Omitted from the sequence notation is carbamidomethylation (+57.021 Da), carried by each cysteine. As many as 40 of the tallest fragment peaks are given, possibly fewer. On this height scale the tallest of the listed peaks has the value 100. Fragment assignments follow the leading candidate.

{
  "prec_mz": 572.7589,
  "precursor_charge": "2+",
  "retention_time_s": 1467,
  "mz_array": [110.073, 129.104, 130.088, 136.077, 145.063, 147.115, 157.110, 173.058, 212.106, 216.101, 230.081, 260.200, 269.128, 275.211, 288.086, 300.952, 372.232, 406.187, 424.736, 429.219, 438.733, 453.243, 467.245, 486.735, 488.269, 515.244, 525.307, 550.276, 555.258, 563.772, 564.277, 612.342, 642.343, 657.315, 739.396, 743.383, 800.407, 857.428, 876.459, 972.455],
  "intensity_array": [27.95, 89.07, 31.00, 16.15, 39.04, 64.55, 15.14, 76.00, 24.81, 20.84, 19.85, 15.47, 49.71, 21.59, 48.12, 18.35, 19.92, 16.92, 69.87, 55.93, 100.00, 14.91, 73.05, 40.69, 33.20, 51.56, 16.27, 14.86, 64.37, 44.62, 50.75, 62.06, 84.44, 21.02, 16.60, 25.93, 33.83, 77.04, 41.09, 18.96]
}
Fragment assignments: y1-H2O (129.104); y8 (857.428); b2 (173.058); y1 (147.115); y5 (612.342); y8++ (429.219); y10++ (515.244); b3 (288.086); y9++ (486.735); a2 (145.063); y7 (800.407); y1-NH3 (130.088); y6 (743.383); y2 (275.211); int. GDG (230.081); y9 (972.455); y4 (525.307); Imm-Y (136.077)
Interpretation: DGDGGMSSYKK (99%)
PTMs: none | Formula: C46H73N13O19S | Mass error: +14.5 ppm | Explained intensity: 48% | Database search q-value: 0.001 | Protein: Lactonase family protein (RAK27_01420, A0AAW9JP01) | Residues: 61-71 | Taxon: Carnobacterium maltaromaticum | Measured neutral mass: 1143.503 Da | Order not fixed by the main ion series: S8-Y9

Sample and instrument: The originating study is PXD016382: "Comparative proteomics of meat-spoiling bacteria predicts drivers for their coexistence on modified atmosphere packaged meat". The sample: material: bacterial cells; medium: meat simulation medium; time: exponential growth phase. For digestion, trypsin was used. Mass spectrometer: Q Exactive HF-X. Fragmentation method: HCD.